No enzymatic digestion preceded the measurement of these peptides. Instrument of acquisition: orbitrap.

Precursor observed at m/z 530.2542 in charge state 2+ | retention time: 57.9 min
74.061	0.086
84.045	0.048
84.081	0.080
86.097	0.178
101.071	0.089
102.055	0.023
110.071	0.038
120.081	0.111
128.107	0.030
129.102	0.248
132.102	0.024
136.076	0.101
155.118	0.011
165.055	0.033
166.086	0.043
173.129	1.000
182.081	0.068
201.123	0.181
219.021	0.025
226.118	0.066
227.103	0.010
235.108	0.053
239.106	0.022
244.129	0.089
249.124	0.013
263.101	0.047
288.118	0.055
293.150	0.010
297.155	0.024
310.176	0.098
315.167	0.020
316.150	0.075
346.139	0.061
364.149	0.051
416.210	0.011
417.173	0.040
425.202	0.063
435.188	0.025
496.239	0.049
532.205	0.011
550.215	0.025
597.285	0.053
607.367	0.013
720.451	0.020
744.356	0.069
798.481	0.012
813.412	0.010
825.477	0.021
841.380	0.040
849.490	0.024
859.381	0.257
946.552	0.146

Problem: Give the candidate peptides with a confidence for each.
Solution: TVDFTADKY, 99%

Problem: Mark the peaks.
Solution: a1 at 74.061; Imm-K-NH3 at 84.081; Imm-F at 120.081; Imm-Y at 136.076; a2 at 173.129; y1 at 182.081; b2 at 201.123; int. DF-CO at 235.108; int. DK at 244.129; int. FT at 249.124; int. DF at 263.101; int. TAD at 288.118; y2-NH3 at 293.150; y2 at 310.176; int. ADK at 315.167; b3 at 316.150; int. DFT-H2O at 346.139; int. DFT at 364.149; y3 at 425.202; int. DFTA at 435.188; y4 at 496.239; y5 at 597.285; y6 at 744.356; y7 at 859.381

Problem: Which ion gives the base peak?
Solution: It is a2 at m/z 173.129: the first 2 residues (TV), charge 1+, minus CO.